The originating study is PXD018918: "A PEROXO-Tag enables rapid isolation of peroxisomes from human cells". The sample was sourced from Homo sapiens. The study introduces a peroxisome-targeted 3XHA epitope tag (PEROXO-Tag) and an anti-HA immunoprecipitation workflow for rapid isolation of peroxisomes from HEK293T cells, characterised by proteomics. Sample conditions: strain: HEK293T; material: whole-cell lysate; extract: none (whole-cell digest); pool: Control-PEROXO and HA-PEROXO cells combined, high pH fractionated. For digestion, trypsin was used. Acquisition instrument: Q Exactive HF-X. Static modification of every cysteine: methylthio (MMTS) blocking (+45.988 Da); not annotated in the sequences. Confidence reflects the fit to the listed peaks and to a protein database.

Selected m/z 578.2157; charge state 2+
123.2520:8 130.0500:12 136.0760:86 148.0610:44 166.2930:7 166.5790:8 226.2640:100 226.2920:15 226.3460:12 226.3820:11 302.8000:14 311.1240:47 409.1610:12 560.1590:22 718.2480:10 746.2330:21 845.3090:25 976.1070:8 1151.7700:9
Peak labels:
| m/z | ion |
|---|---|
| 148.0610 | y1 +E |
| 311.1240 | y2 +Y |
| 560.1590 | b5 |
| 746.2330 | b6 +W |
| 845.3090 | b7 +V |
| 130.0500 | y1-H2O |
| 718.2480 | a6 |
| 136.0760 | Y immonium |
Best hit: SCAHDWVYE - confident
Formula: C50H66N12O16S2; Calculated mass: 1154.4161 Da; Explained intensity: 57%; Cleavages seen: 4 of 8; Order not shown by the fragments: S1-D5